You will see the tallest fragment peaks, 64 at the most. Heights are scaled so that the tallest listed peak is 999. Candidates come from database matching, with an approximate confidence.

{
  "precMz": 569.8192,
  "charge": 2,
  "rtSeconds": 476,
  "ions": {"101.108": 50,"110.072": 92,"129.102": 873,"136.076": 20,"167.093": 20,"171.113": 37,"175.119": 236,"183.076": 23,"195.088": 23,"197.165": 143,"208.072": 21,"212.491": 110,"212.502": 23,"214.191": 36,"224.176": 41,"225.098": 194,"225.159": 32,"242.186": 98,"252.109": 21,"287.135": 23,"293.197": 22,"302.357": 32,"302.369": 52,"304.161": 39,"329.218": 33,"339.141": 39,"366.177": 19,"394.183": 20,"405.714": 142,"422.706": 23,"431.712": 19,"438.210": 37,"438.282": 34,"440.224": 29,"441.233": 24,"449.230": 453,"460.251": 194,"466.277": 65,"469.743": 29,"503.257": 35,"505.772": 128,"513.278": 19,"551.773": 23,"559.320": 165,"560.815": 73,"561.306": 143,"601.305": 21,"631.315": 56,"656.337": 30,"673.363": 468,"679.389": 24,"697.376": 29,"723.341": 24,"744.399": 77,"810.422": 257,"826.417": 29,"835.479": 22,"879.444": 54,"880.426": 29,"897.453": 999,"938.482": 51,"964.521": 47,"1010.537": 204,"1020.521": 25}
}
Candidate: KISHNVGVER (0.99)
Modifications: none; Molecular formula: C48H83N17O15; Monoisotopic mass: 1137.6255 Da; Precursor mass error: -1.4 ppm; Backbone bonds with an ion: 8 of 9; Protein: Large ribosomal subunit protein bL19 (rplS, Q5ZYH7); Residues: 64-73; Order taken from the database: G7-V8
Annotated peaks: 897.45 [y8], 673.36 [y6], 449.23 [y8^2+], 810.42 [y7], 175.12 [y1], 1010.54 [y9], 460.25 [y4], 225.10 [internal SH], 559.32 [y5], 561.31 [precursor-NH3^2+], 405.71 [y7^2+], 505.77 [y9^2+], 242.19 [b2], 110.07 [imm(H)], 560.82 [precursor-H2O^2+], 466.28 [b4], 879.44 [y8-H2O], 101.11 [a1], 964.52 [b9], 224.18 [b2-H2O], 339.14 [internal SHN], 304.16 [y2], 438.21 [internal SHNV], 214.19 [a2], 438.28 [a4], 329.22 [b3], 225.16 [b2-NH3], 656.34 [y6-NH3], 880.43 [y8-NH3], 440.22 [y8-H2O^2+], 679.39 [b6], 287.14 [y2-NH3], 835.48 [b8], 252.11 [internal HN]

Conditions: The sample material stems from Legionella pneumophila. Sucrose gradient membrane fractionation into 12 fractions, optional 8 M urea extraction, SDS-PAGE, in-gel trypsin/chymotrypsin digestion; Easy-nLC 1200 reversed phase 57 or 87 min gradient, Q Exactive HF data-dependent HCD. The proteins underwent trypsin digestion. Fragment ions were generated by HCD.